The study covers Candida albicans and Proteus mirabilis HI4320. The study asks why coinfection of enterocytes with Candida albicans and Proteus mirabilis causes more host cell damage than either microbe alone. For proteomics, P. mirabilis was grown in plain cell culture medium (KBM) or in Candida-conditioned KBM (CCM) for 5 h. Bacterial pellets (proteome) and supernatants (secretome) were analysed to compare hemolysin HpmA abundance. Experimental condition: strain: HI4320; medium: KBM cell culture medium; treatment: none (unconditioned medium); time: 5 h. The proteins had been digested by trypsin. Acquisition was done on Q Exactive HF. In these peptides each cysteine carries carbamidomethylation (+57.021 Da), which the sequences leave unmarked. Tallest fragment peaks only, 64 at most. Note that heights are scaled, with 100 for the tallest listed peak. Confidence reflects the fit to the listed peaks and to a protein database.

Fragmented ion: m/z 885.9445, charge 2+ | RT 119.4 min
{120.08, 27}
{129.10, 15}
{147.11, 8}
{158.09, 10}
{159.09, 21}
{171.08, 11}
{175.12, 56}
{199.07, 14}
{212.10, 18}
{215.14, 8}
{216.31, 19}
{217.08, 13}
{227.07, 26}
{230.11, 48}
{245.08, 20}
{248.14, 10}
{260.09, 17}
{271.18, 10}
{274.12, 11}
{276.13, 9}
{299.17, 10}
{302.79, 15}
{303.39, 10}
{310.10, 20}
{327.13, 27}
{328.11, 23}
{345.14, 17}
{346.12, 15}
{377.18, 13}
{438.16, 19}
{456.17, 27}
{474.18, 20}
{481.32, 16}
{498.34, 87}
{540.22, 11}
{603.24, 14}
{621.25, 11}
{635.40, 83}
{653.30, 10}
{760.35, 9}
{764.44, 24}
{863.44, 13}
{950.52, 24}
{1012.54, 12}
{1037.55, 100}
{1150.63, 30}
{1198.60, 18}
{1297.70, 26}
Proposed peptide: EDTQFISWEHPIIR
Match confidence: very high
Other possibilities: none
Modified residues: none
Elemental formula: C81H119N21O24
Bond coverage: 10 of 13
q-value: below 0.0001
From protein: RNA polymerase-associated protein RapA (rapA, B4F2H6)
Position in protein: 771-784
Measured neutral mass: 1769.874 Da
Peak annotations:
F immonium	120.08
y1-NH3	158.09
W immonium	159.09
y1	175.12
int TQ-H2O	212.10
a2	217.08
b2-H2O	227.07
int TQ	230.11
b2	245.08
int QF-CO	248.14
y2-NH3	271.18
int SW	274.12
int QF	276.13
int DTQ-H2O	327.13
b3-H2O	328.11
int DTQ	345.14
b3	346.12
int TQF	377.18
b4-H2O	456.17
b4	474.18
y4-NH3	481.32
y4	498.34
int SWEH	540.22
b5-H2O	603.24
b5	621.25
y5	635.40
y6	764.44
y7	950.52
y8	1037.55
y9	1150.63
y10	1297.70